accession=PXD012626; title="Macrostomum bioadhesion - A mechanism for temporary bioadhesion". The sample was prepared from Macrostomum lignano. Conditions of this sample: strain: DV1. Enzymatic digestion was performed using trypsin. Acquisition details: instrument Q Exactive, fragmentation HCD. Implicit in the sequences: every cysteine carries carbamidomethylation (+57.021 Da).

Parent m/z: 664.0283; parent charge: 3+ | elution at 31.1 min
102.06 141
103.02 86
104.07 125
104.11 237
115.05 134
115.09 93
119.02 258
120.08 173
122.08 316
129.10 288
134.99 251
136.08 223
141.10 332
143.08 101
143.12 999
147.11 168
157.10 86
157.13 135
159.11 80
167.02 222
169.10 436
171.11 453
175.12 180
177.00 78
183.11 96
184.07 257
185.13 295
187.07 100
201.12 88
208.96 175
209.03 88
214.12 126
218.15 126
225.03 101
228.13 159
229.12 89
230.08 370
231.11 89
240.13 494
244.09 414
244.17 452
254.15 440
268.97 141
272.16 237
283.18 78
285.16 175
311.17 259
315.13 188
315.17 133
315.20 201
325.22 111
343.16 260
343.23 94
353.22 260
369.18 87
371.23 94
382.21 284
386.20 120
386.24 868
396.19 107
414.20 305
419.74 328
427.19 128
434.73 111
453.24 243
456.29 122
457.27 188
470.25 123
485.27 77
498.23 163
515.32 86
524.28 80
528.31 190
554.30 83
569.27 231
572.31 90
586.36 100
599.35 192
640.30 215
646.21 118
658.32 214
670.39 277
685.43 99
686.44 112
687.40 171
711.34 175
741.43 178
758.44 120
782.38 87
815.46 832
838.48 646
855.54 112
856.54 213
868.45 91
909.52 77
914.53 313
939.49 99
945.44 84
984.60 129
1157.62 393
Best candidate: LASVPSGGGAAAAAAPAAAAAPAAK (99%)
Modifications: none | Formula: C86H144N26O28 | Calculated monoisotopic mass: 1989.0643 Da | Matched intensity: 35% | Bonds covered: 15 of 24 | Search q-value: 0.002 | Source protein: Large ribosomal subunit protein P2 (BOX15_Mlig024093g1, A0A267EPU5) | Position in protein: 82-106 | Species: Macrostomum lignano | Order not shown by the fragments: L1-A2, P5-A11, P22-A23
Marked peaks: y1-H2O = 129.10 | y1 = 147.11 | a2 = 157.13 | b2 = 185.13 | y2-NH3 = 201.12 | int AAA = 214.12 | y2 = 218.15 | int AAP = 240.13 | a3 = 244.17 | b3-H2O = 254.15 | b3 = 272.16 | int AAAP = 311.17 | a4 = 343.23 | b4-H2O = 353.22 | b4 = 371.23 | int PAAAA = 382.21 | y4 = 386.24 | y10^2 = 419.74 | int PSGGGA = 427.19 | int PAAAAA = 453.24 | y5 = 457.27 | y6 = 528.31 | y7 = 599.35 | y8 = 670.39 | y9 = 741.43 | y10 = 838.48 | b11 = 868.45 | y11 = 909.52 | b12 = 939.49
Another precursor seems to contribute: AVGGEVGATASLAPK [z=2] - b2 = 171.11 | b3 = 228.13 | b4 = 285.16 | y3 = 315.20 | b5 = 414.20 | y5 = 515.32 | y6 = 586.36 | y7 = 687.40 | y8 = 758.44 | y9 = 815.46 | y10 = 914.53 | y13 = 1157.62